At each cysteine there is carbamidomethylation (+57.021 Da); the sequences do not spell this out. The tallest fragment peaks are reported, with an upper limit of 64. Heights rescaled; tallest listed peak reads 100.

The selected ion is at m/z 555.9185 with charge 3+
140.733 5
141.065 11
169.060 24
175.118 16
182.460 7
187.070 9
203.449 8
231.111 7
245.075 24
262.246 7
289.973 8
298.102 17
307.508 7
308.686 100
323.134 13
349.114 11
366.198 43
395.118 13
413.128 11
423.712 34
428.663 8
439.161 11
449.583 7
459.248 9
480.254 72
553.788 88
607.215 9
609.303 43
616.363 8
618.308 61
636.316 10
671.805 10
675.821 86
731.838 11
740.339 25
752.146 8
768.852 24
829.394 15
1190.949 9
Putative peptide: EGEDEFLDDWRVR (confidence 99%)
PTMs: none | Precursor mass error: -5.6 ppm | Backbone bonds with an ion: 10 of 12 | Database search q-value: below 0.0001
Assigned peaks: 169.060 = b2-18 | 175.118 = y1 | 187.070 = b2 | 245.075 = internal ED | 298.102 = b3-18 | 308.686 = y4(2+) | 366.198 = y5(2+) | 413.128 = b4-18 | 423.712 = y6(2+) | 480.254 = y7(2+) | 553.788 = y8(2+) | 609.303 = y9-18(2+) | 616.363 = y4 | 618.308 = y9(2+) | 675.821 = y10(2+) | 740.339 = y11(2+) | 768.852 = y12(2+) | 829.394 = y6-17

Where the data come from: Protease for the digest: trypsin. Fragmentation: HCD; instrument: Orbitrap Fusion Lumos.